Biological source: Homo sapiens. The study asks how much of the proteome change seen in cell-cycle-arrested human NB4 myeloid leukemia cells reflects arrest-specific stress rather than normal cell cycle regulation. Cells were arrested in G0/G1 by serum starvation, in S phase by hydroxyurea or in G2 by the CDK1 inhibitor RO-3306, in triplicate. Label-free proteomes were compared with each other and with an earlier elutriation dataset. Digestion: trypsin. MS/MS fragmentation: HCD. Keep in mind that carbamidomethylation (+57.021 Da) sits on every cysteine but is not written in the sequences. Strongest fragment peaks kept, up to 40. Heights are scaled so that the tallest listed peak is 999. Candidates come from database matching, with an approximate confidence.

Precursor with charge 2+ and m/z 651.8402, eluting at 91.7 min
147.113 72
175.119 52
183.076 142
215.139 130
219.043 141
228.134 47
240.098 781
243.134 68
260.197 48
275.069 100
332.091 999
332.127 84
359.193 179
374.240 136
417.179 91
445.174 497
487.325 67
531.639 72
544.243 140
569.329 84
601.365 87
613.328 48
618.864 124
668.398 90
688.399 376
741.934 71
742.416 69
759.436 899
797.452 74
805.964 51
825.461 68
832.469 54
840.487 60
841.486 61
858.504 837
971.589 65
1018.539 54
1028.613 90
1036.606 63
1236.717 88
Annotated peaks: {"y1": 147.113, "y2": 260.197, "y3": 374.240, "y4": 487.325, "y5": 601.365, "y6": 688.399, "y7-NH3": 742.416, "y7": 759.436, "y8-H2O": 840.487, "y8-NH3": 841.486, "y8": 858.504, "y9": 971.589, "y10": 1028.613}
Likeliest peptide: [+43.0058]-ACGLVASNLNLK - high
Elemental formula: C54H95N17O18S | Calculated mass: 1301.6762 Da | Bond coverage: 10 of 11 | Source protein: Galectin-1 (LGALS1, P09382) | Residues: 2-13 | Taxon: Homo sapiens | Residues the ladder does not order: A1-C2